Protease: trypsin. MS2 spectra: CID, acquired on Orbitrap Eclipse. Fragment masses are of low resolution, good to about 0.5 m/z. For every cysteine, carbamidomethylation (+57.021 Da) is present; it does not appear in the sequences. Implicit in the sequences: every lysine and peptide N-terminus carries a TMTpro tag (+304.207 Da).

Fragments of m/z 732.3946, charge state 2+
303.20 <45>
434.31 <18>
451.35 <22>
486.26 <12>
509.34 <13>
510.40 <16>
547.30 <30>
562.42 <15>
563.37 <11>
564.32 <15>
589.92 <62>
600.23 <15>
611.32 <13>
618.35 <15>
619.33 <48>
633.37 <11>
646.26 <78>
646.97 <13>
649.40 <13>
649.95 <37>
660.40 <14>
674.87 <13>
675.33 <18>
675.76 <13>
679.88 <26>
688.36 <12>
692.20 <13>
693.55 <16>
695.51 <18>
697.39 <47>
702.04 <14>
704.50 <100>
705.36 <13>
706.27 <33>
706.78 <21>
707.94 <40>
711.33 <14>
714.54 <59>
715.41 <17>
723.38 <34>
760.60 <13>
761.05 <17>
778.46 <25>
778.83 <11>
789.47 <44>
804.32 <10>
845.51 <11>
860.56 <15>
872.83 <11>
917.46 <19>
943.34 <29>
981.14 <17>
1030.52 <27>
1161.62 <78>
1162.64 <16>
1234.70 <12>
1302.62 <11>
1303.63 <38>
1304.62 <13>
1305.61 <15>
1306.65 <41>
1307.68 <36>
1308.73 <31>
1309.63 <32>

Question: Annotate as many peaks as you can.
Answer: y3 +AGR (303.20), y6 +AWD (675.33), y7 +E (804.32), y8 +L (917.46), y9 +L (1030.52), b1 +E (434.31), b2 +L (547.30), b3 +L (660.40), b4 +E (789.47), b5 +A (860.56), b7 +WD (1161.62), precursor-18^2+ (723.38), b7 iso1 (1162.64)

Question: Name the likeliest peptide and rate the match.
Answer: ELLEAWDAGR (0.99)

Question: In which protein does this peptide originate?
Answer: MerR family transcriptional regulator (J4032_36245, A0ABY3WU52), residues 71 to 80 (other genes whose proteins hold it: 1).

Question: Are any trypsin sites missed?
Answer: None.